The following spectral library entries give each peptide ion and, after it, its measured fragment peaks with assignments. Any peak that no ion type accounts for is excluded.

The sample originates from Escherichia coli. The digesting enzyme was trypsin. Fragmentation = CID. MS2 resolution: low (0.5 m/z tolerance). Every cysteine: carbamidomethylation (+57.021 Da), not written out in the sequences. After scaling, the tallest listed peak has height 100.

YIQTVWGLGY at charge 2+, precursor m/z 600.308
239.18	19	y2
352.16	12	y3
409.18	59	y4
410.10	17	y4 isotope
506.08	10	b4
587.15	56	b5-H2O
591.01	97	precursor-H2O 2+
595.17	23	y5
605.12	11	b5
791.23	100	b6
792.37	42	b6 isotope
961.40	17	b8
1018.29	11	b9
Confidence: confident, 99%

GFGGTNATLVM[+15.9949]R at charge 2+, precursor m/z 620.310
262.12	10	b3
322.11	14	y2
402.12	12	b5-H2O
421.15	26	y3
517.11	9	b6-NH3 or y4-NH3
518.22	25	y10 2+
534.19	30	y4 or b6
588.18	18	b7-NH3
605.14	10	b7
611.16	100	precursor-H2O 2+
635.27	44	y5
636.26	10	y5 isotope
688.18	12	b8-H2O
706.26	28	b8 or y6
801.25	12	b9-H2O
819.28	8	b9
820.29	34	y7
821.28	8	y7 isotope
900.32	8	b10-H2O
921.37	11	y8
978.37	5	y9
1035.35	11	y10
Confidence: confident, 99%

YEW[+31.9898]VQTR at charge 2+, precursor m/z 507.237
265.05	23	a2
276.16	8	y2
293.08	25	b2
404.15	22	y3
483.24	11	a3
485.20	11	y4-H2O
497.97	100	precursor-H2O 2+
503.17	9	y4
511.08	5	b3
582.15	5	a4
610.14	9	b4
704.25	6	y5-NH3
721.25	77	y5
722.26	20	y5 isotope
850.25	9	y6
Confidence: fairly confident, 90%

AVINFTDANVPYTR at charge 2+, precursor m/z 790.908
536.23	100	y4
537.19	16	y4 isotope
545.23	3	b5
635.24	5	y5
646.28	2	b6
705.91	7	y12 2+
749.30	6	y6
750.38	2	y6 isotope
761.24	3	b7
781.94	10	precursor-H2O 2+
820.37	3	y7
832.32	3	b8
833.24	2	b8 isotope
929.35	4	b9-NH3
935.28	5	y8
936.38	2	y8 isotope
946.33	3	b9
1027.39	3	b10-H2O
1028.36	17	b10-NH3
1029.30	6	b10-NH3 isotope
1036.39	12	y9
1037.39	3	y9 isotope
1045.40	76	b10
1046.38	25	b10 isotope
1297.49	3	y11
Confidence: confident, 99%